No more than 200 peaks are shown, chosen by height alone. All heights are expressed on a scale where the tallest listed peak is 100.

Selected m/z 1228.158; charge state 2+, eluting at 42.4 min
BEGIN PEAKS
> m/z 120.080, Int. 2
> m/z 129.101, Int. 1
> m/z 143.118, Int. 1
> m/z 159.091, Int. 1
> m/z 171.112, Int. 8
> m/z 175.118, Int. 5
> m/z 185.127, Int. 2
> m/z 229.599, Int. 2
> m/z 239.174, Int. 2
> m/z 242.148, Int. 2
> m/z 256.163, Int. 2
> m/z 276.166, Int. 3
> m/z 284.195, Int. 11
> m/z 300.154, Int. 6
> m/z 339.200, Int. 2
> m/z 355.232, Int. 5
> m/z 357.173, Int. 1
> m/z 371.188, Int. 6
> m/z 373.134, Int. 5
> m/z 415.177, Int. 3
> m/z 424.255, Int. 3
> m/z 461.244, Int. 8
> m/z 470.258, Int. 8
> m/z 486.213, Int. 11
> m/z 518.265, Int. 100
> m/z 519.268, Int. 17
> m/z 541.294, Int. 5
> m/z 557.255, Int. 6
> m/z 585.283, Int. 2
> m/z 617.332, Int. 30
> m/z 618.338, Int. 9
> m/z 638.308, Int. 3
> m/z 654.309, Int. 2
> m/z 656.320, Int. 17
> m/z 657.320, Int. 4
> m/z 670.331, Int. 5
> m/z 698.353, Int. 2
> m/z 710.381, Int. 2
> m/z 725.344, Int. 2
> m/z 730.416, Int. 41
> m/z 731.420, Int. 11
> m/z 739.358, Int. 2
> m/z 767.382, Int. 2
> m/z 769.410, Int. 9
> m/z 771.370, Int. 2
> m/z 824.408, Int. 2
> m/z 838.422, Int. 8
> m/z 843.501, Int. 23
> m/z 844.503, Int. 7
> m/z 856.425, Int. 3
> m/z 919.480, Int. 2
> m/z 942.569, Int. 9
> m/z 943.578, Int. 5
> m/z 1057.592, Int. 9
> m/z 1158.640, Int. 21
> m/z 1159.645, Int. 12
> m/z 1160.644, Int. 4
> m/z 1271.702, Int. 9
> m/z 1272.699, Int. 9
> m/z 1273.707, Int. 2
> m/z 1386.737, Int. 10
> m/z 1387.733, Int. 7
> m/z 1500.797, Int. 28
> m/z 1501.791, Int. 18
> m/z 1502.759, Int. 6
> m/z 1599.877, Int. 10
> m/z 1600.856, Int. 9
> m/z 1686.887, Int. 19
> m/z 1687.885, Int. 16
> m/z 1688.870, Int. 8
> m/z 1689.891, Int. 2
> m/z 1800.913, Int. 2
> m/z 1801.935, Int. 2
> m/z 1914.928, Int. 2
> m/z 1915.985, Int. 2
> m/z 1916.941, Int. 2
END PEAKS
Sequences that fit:
- VALADADLSVNDITDVILVGGQTR (prob. 0.99)
Molecular formula: C105H179N29O38; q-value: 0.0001; Species: Vibrio cholerae; Residues whose order the peaks leave open: V1-A2, D12-I13, G21-Q22
Ions assigned: 143.118 [a2]; 171.112 [b2]; 175.118 [y1]; 185.127 [int. AL]; 256.163 [int. ALA]; 276.166 [y2]; 284.195 [b3]; 300.154 [int. LAD]; 355.232 [b4]; 371.188 [int. ALAD]; 373.134 [int. ADAD]; 415.177 [int. DADL]; 461.244 [y4]; 470.258 [b5]; 518.265 [y5]; 519.268 [y5 isotope]; 541.294 [b6]; 617.332 [y6]; 618.338 [y6 isotope]; 638.308 [b7-H2O]; 656.320 [b7]; 657.320 [b7 isotope]; 730.416 [y7]; 731.420 [y7 isotope]; 769.410 [b8]; 838.422 [b9-H2O]; 843.501 [y8]; 844.503 [y8 isotope]; 942.569 [y9]; 943.578 [y9 isotope]; 1057.592 [y10]; 1158.640 [y11]; 1159.645 [y11 isotope]; 1160.644 [y11 2nd isotope]; 1386.737 [y13]; 1387.733 [y13 isotope]; 1500.797 [y14]; 1501.791 [y14 isotope]; 1599.877 [y15]; 1686.887 [y16]; 1687.885 [y16 isotope]

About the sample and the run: Species sampled: Vibrio cholerae O1 biovar El Tor str. N16961. Experimental condition: material: cell lysate immunoprecipitate; genotype: wild type with empty vector control; treatment: anti-FLAG pull-down; medium: LB; time: mid-log phase. The peptides come from proteins digested with trypsin. Run on Q Exactive Plus, fragmented with HCD.